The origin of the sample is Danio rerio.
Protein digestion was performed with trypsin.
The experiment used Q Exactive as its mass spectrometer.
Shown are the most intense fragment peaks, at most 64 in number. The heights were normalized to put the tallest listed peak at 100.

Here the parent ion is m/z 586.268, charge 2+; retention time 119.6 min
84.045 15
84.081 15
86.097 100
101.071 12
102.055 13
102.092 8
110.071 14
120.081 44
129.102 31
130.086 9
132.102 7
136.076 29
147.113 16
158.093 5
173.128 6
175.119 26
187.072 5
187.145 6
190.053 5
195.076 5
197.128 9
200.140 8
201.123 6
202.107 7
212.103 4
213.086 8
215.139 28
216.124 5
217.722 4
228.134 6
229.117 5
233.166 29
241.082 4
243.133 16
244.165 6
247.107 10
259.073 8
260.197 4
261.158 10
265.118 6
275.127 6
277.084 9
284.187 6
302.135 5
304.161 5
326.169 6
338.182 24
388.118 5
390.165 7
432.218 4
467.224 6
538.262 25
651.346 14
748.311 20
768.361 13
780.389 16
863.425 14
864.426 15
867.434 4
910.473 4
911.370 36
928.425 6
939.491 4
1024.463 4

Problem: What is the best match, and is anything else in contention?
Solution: FLYGEEEER
How sure: 0.99

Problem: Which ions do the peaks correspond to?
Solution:
y1	175.119
y2	304.161
y6	748.311
y7	911.370
y8	1024.463
b2	261.158
y1-NH3	158.093
a2	233.166
Imm-E-H2O	84.045
Imm-L/I	86.097
Imm-E	102.055
Imm-F	120.081
Imm-Y	136.076
Likely interfering peptide: LEM(ox)EIAEYR, 2+, precursor 585.28. Ions: b2 243.133, y2 338.182, y3 467.224, y4 538.262, y5 651.346, y6 780.389